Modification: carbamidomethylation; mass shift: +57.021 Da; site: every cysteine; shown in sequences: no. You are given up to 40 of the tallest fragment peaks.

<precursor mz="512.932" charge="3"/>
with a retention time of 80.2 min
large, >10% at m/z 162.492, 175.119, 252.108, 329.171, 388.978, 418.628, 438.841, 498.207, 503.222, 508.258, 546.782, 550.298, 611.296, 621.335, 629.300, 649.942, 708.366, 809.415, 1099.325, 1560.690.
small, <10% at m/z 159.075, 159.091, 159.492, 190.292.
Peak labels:
  159.075 int SA
  175.119 y1
  252.108 b2
  498.207 b4-H2O
  550.298 y4
  611.296 b5-H2O
  621.335 y5
  629.300 b5
  708.366 y6
  809.415 y7
Suggested sequence: NHYTIVTSAFLDR
Probability correct: 99%
Next best: none found
Modified residues: none | Chemical formula: C69H105N19O21 | Calculated monoisotopic mass: 1535.7732 Da | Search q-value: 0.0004 | Order not shown by the fragments: N1-H2, Y3-I5, F10-D12

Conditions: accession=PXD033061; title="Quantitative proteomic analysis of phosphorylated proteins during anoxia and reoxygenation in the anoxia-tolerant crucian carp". The sample was taken from Carassius carassius. Conditions of this sample: material: brain; extract: phosphopeptides (TiO2 enrichment). Protease for the digest: trypsin. Instrument = Q Exactive.